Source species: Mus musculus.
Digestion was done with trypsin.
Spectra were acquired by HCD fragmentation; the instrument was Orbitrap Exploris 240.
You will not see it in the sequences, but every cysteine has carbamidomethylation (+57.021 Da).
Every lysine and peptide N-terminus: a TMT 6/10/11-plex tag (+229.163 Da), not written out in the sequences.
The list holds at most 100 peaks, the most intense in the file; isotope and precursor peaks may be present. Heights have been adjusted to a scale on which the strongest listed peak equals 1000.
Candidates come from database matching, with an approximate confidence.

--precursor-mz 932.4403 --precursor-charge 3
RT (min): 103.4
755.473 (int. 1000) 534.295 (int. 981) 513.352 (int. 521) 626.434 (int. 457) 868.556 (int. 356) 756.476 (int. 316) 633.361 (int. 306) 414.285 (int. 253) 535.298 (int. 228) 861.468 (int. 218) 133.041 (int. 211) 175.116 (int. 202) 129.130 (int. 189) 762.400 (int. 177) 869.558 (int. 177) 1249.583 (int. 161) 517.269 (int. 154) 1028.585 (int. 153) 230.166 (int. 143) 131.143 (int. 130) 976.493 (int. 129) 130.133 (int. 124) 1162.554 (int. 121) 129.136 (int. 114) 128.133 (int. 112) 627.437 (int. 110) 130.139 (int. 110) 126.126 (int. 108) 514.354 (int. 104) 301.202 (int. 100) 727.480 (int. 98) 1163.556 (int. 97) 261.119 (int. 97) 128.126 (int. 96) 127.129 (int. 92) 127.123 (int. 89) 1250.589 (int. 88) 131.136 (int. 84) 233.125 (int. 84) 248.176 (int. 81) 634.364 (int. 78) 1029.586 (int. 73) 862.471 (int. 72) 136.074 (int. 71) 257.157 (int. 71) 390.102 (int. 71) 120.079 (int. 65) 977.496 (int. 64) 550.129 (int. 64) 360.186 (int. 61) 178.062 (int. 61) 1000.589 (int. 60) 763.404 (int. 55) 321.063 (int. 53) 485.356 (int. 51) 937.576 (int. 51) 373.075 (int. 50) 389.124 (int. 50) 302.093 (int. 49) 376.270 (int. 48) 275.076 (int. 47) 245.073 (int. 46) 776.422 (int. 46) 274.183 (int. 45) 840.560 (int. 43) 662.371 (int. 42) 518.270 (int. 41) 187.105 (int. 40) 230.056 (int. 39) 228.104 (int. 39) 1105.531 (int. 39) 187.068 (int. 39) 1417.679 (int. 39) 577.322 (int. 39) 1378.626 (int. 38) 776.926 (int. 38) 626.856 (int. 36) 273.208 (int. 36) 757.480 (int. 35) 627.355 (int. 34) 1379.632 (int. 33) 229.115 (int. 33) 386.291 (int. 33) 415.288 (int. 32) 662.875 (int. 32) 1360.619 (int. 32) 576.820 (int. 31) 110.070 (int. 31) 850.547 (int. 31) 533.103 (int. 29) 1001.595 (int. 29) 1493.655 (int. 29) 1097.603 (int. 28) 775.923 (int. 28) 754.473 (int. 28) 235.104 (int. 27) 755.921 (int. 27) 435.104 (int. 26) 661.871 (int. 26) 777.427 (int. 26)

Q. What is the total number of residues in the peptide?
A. It has 22 residues.

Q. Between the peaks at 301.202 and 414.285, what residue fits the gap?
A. It works out to 113.083, which fits leucine or isoleucine (L/I) (residue mass 113.084).

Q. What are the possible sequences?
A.
1. ALVLELCCNDESGEDVEVPYVR 99%

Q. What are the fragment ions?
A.
755.473 → b5
534.295 → y4
513.352 → b3
626.434 → b4
868.556 → b6
756.476 → b5 isotope
633.361 → y5
414.285 → b2
535.298 → y4 isotope
861.468 → y7
133.041 → Imm-C(cam)
175.116 → y1
129.130 → tag reporter
762.400 → y6
869.558 → b6 isotope
1249.583 → y11
517.269 → y4-NH3
1028.585 → b7
230.166 → whole tag
131.143 → tag reporter
976.493 → y8
130.133 → tag reporter
1162.554 → y10
129.136 → tag reporter
128.133 → tag reporter
627.437 → b4 isotope
130.139 → tag reporter
126.126 → tag reporter
514.354 → b3 isotope
301.202 → b1
727.480 → a5
1163.556 → y10 isotope
261.119 → internal PY
128.126 → tag reporter
127.129 → tag reporter
127.123 → tag reporter
1250.589 → y11 isotope
131.136 → tag reporter
233.125 → internal PY-CO
634.364 → y5 isotope
1029.586 → b7 isotope
862.471 → y7 isotope
136.074 → Imm-Y
257.157 → y2-NH3
390.102 → internal CND
977.496 → y8 isotope
550.129 → internal CCND
360.186 → internal VPY
1000.589 → a7
763.404 → y6 isotope
321.063 → internal CC
485.356 → a3
389.124 → internal DESG
302.093 → internal GED
275.076 → internal CN
245.073 → internal DE
274.183 → y2
840.560 → a6
518.270 → y4-NH3 isotope
1105.531 → y9
187.068 → internal GE
1417.679 → b10
1378.626 → y12
273.208 → a1
757.480 → b5 2nd isotope
1379.632 → y12 isotope
229.115 → internal VE
386.291 → a2
415.288 → b2 isotope
1360.619 → y12-H2O
850.547 → b6-H2O
1001.595 → a7 isotope
1493.655 → y13
435.104 → internal CCN

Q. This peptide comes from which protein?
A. Ubiquitin-like modifier-activating enzyme 1 (Uba1, Q02053), residues 1033 to 1054.

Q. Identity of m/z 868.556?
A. m/z 868.556 is assigned as b6, that is, the first 6 residues (ALVLEL), charge 1+.

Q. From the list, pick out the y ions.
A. y1, y2, y4, y5, y6, y7, y8, y9, y10, y11, y12 and y13.

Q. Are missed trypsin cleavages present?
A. There are none.